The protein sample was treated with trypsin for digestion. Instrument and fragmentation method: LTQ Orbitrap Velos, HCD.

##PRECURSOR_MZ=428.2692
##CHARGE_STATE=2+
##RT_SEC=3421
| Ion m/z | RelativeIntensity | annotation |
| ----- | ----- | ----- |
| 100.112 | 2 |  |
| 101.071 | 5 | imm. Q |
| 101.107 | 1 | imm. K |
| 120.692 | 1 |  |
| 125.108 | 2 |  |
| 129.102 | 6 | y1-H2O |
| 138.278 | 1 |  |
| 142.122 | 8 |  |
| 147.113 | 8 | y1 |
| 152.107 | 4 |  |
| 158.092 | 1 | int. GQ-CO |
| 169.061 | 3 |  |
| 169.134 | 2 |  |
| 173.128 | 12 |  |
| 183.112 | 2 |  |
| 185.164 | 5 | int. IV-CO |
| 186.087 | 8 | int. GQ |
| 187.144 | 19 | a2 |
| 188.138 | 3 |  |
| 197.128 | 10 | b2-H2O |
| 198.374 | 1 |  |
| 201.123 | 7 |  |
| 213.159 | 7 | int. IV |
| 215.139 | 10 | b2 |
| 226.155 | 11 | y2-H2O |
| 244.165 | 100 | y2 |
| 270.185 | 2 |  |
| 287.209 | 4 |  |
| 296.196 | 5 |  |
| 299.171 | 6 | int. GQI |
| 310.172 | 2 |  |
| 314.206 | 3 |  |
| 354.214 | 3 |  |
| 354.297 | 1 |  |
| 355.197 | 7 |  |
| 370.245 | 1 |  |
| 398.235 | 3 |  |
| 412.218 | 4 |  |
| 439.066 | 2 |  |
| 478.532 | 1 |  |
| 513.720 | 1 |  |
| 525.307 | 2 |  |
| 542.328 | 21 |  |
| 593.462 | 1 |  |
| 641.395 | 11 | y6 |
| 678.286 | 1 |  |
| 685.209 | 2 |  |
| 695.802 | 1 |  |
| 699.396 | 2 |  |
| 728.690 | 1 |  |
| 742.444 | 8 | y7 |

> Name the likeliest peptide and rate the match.
1. LTGQIVPK (95%)